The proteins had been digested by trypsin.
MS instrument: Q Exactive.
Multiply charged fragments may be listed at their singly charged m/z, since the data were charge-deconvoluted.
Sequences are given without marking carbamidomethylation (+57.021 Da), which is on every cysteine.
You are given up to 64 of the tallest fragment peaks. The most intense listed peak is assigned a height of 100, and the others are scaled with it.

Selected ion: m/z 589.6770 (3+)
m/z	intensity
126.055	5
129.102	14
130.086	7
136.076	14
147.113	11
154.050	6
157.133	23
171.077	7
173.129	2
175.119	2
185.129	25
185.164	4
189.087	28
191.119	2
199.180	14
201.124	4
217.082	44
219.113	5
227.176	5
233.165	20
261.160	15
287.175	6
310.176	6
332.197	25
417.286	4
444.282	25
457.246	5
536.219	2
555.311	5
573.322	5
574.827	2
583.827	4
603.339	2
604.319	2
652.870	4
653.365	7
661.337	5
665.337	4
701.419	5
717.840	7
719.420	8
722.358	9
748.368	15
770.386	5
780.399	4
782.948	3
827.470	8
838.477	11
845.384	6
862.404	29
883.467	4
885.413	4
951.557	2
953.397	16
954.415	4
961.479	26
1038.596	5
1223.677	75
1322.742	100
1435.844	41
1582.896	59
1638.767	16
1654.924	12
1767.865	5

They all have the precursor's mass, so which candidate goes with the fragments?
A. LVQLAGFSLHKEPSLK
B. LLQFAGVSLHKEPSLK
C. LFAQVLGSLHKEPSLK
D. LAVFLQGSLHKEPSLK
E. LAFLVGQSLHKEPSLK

The answer is E, LAFLVGQSLHKEPSLK. The counts of b and y ions that match are 8 for A, 9 for B, 11 for C, 11 for D and 14 for E.

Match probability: 99%
Fragment annotation: 1322.74 y12, 1223.68 y11, 1582.90 y14, 185.13 b2, 444.28 y4, 332.20 b3, 157.13 a2, 233.17 FL-CO internal, 261.16 FL internal, 129.10 y1-H2O, 147.11 y1, 838.48 y7, 827.47 y15^2, 130.09 y1-NH3, 653.37 b12-H2O^2, 219.11 AF internal, 701.42 y6, 573.32 y5, 555.31 y5-H2O, 1038.60 y9, 652.87 y12-H2O^2, 201.12 SL internal, 583.83 y10^2, 782.95 y14-H2O^2, 574.83 y10-H2O^2, 951.56 y8, 603.34 y11-H2O^2, 173.13 SL-CO internal, 191.12 AF-CO internal